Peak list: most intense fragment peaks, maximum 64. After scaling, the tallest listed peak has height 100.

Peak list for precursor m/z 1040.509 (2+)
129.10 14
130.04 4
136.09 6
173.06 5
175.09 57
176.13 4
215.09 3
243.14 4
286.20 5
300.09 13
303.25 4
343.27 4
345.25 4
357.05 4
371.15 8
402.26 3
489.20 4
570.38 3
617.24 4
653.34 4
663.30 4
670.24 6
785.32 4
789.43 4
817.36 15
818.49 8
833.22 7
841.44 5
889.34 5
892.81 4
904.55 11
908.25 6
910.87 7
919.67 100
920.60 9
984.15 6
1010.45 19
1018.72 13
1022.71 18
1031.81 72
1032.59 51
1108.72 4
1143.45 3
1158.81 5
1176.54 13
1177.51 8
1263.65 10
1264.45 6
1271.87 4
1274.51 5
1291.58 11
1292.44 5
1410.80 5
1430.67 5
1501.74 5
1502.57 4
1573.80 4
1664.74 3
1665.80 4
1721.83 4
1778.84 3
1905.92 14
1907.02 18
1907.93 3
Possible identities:
1) IEGVYARDETEFYFGKR [99%]
PTMs: none
Theoretical neutral mass: 2079.0062 Da
Bonds covered: 11 of 16
Measured neutral mass: 2079.003 Da
Stretches of unproven order: Y5-R7, E9-E11, F14-G15
Interpreted peaks:
129.10 14 ?
130.04 4 ?
136.09 6 imm(Y)
173.06 5 ?
175.09 57 y1+
176.13 4 ?
215.09 3 a2+
243.14 4 b2+
286.20 5 y2-NH3+
300.09 13 b3+
303.25 4 y2+
343.27 4 y3-NH3+
345.25 4 ?
357.05 4 ?
371.15 8 a4+
402.26 3 ?
489.20 4 y4-H2O+
570.38 3 ?
617.24 4 ?
653.34 4 y5-NH3+
663.30 4 ?
670.24 6 y5+
785.32 4 ?
789.43 4 b7+
817.36 15 y6+
818.49 8 y6+ iso1
833.22 7 ?
841.44 5 y13++
889.34 5 b15++
892.81 4 ?
904.55 11 b8+
908.25 6 ?
910.87 7 ?
919.67 100 y15++
920.60 9 ?
984.15 6 y16++
1010.45 19 ?
1018.72 13 ?
1022.71 18 ?
1031.81 72 prec-H2O++
1032.59 51 ?
1108.72 4 ?
1143.45 3 ?
1158.81 5 ?
1176.54 13 y9+
1177.51 8 y9+ iso1
1263.65 10 b11+
1264.45 6 b11+ iso1
1271.87 4 ?
1274.51 5 y10-NH3+
1291.58 11 y10+
1292.44 5 y10+ iso1
1410.80 5 b12+
1430.67 5 y11-NH3+
1501.74 5 y12-NH3+
1502.57 4 y12-NH3+ iso1
1573.80 4 b13+
1664.74 3 y13-NH3+
1665.80 4 y13-NH3+ iso1
1721.83 4 ?
1778.84 3 ?
1905.92 14 b16+
1907.02 18 b16+ iso1
1907.93 3 ?

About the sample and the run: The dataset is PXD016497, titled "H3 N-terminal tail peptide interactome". The analysed material came from Xenopus laevis. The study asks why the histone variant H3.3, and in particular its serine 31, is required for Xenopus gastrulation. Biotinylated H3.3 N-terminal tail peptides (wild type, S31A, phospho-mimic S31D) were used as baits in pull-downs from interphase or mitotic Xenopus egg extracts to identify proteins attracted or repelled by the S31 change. Conditions of this sample: material: egg extract; extract: biotinylated H3.3 N-terminal tail peptide pull-down, streptavidin beads. The enzyme used for digestion was trypsin. Spectra from Orbitrap Fusion, fragmentation method HCD. The fragment scans are low resolution (about ±0.5 m/z).